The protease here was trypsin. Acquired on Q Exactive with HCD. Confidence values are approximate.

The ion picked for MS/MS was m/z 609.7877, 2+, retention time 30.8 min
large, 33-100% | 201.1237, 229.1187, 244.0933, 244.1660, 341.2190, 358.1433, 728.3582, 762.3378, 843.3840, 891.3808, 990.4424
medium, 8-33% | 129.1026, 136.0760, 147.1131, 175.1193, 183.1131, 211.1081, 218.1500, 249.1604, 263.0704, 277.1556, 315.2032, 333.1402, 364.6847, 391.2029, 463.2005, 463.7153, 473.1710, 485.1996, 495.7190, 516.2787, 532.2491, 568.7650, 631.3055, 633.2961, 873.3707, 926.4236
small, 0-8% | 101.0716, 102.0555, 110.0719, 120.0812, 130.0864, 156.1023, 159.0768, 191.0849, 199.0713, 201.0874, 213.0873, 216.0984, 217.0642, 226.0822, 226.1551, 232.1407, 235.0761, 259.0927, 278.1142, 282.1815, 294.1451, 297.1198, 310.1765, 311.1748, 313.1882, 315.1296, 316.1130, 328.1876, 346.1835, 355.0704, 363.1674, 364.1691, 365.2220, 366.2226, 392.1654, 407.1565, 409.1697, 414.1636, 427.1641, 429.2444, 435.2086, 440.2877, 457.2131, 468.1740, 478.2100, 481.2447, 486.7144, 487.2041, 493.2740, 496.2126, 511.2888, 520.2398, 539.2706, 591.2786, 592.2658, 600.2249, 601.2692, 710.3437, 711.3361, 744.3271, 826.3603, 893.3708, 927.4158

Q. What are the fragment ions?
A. 201.1237 [a2+] | 990.4424 [y8+] | 229.1187 [b2+] | 891.3808 [y7+] | 762.3378 [y6+] | 633.2961 [y5+] | 211.1081 [b2-H2O+] | 532.2491 [y4+] | 175.1193 [y1+] | 102.0555 [a1+] | 346.1835 [y3+] | 310.1765 [b3-H2O+] | 744.3271 [y6-H2O+] | 232.1407 [y2+] | 328.1876 [b3+] | 601.2692 [precursor-NH3++]

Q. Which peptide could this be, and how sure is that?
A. EVVEETE[Carbamidomethyl]NGR (prob. 0.85)

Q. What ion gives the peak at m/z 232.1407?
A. m/z 232.1407 = y2+; the last 2 residues (GR), charge 1+.

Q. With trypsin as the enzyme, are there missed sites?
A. Zero.

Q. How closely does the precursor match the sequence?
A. Theoretical m/z 609.7835; mass error +6.9 ppm.

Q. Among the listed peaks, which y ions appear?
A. y1, y2, y3, y4, y5, y6, y7 and y8.